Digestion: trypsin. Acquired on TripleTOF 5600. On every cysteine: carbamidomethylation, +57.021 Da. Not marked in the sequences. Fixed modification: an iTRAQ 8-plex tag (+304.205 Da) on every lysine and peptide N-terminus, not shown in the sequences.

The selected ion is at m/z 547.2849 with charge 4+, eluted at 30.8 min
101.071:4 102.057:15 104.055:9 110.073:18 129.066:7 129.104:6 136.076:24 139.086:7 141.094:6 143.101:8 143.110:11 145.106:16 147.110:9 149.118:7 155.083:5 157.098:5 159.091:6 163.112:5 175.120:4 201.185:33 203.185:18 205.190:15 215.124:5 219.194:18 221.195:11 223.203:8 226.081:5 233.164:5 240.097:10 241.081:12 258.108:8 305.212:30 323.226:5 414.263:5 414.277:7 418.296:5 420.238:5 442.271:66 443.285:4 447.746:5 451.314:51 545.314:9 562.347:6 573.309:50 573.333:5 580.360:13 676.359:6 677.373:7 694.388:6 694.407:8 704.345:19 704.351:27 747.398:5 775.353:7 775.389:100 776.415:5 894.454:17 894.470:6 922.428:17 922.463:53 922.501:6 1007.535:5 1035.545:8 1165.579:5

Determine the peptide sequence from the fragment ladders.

Precursor record: m/z 547.2849 | charge 4+ | neutral mass 2185.110 Da.

Series: y; read from: C-terminus; start: water plus a proton (19.018):
y1 451.314: +432.296 = K(+304.21)
y2 580.360: +129.046 = E
y3 694.407: +114.047 = N
y5 894.470: +200.063 = a gap that could be A + E
What is left from the last y ion to MH+: 1291.65 = a gap, not read here

b series, N-terminal residue first, counted from a proton (1.007):
b1 442.271: +441.264 = H with the terminal +304.21
b2 573.309: +131.038 = M
b3 704.351: +131.042 = M
b4 775.389: +71.038 = A
b5 922.463: +147.074 = F
b6 1035.545: +113.082 = L/I

Between the cleavages of b 1035.545 and y 894.470, by the precursor mass: 257.11 = a gap that could be A + W, or E + Q

Together the steps give HMMAFL[257.11 Da][200.063 Da]NEK, with each open stretch written as its mass. L is written for L/I.

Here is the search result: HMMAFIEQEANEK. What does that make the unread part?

- EQ: calculated 257.101, observed 257.11
- EA: calculated 200.080, observed 200.063
Calculated mass 2185.112 Da; observed 2185.110 Da.

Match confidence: secure, 99%
Fragment ions: 101.071 imm. Q, 104.055 imm. M, 110.073 imm. H, 240.097 internal EQ-H2O, 258.108 internal EQ, 305.212 cleaved tag, 414.277 a1, 442.271 b1, 447.746 y5²⁺, 451.314 y1, 545.314 a2, 562.347 y2-H2O, 573.309 b2, 580.360 y2, 676.359 a3, 677.373 y3-NH3, 694.407 y3, 704.351 b3, 747.398 a4, 775.389 b4, 894.470 y5, 922.463 b5, 1035.545 b6